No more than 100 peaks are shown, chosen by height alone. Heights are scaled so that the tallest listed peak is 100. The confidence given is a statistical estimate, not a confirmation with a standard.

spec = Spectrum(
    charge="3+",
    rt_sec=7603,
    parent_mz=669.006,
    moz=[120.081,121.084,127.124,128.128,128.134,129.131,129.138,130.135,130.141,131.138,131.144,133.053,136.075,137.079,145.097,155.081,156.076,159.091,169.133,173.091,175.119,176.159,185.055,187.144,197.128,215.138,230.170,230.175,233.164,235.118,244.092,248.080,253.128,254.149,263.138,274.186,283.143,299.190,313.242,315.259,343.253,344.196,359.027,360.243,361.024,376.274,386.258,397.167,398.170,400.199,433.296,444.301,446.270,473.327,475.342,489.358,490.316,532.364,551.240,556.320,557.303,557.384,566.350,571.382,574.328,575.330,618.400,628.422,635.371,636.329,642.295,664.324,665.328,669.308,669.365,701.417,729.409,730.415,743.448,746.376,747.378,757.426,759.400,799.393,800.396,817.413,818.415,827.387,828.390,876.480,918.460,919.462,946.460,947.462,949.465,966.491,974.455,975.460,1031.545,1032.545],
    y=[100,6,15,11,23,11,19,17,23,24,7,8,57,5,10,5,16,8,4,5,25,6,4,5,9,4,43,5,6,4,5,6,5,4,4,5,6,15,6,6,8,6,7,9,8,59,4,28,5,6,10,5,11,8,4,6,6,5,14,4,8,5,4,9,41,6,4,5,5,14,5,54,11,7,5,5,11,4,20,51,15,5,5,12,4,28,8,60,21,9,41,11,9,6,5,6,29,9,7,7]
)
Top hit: (tmt)-S(ph)PGLYFLTAGDQGTLR (secure, 99%)
PTMs: a TMT 6/10/11-plex tag on the N-terminus and phosphorylation on S1 | Chemical formula: C84[13C]4H139N21[15N]O29P | Calculated monoisotopic mass: 2003.9920 Da | Matched intensity: 73% | Cleavages seen: 11 of 15 | Protein match: Transducin beta-like protein 3 (TBL3, Q12788) | Species: Homo sapiens | Observed mass: 2003.996 Da | Stretches of unproven order: P2-G3, G10-D11, G13-L15
Annotated peaks:
- 120.081: immonium F
- 827.387: b5
- 136.075: immonium Y
- 664.324: b4
- 746.376: y7
- 230.170: cleaved tag
- 918.460: y9
- 574.328: y5
- 974.455: b6
- 817.413: y8
- 397.167: b1
- 175.119: y1
- 131.138: reporter
- 130.141: reporter
- 128.134: reporter
- 828.390: b5 M+1
- 129.138: reporter
- 130.135: reporter
- 127.124: reporter
- 747.378: y7 M+1
- 551.240: b3
- 636.329: a4
- 799.393: a5
- 729.409: b5-H3PO4
- 129.131: reporter
- 919.462: y9 M+1
- 665.328: b4 M+1
- 446.270: y4
- 128.128: reporter
- 145.097: internal TA-CO
- 975.460: b6 M+1
- 197.128: internal LT-H2O
- 946.460: a6
- 876.480: b6-H3PO4
- 818.415: y8 M+1
- 557.303: y5-NH3
- 1032.545: y10 M+1
- 131.144: reporter
- 1031.545: y10
- 121.084: immonium F M+1
- 947.462: a6 M+1
- 575.330: y5 M+1
- 137.079: immonium Y M+1
- 155.081: internal PG
- 187.144: internal LT-CO
- 173.091: internal TA
- 244.092: internal DQ
- 398.170: b1 M+1
- 556.320: y5-H2O
- 215.138: internal LT
- 800.396: a5 M+1
- 566.350: b4-H3PO4
- 730.415: b5-H3PO4 M+1

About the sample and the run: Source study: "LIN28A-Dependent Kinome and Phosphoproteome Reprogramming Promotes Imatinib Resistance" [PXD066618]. Origin (species): Homo sapiens. Recorded for this sample: material: cells; medium: IMDM with GlutaMAX and 10% fetal bovine serum; extract: pSer/pThr phosphopeptides (Ti4+-IMAC). Protease for the digest: trypsin. The spectra come from Q Exactive Plus, and fragmentation was by HCD.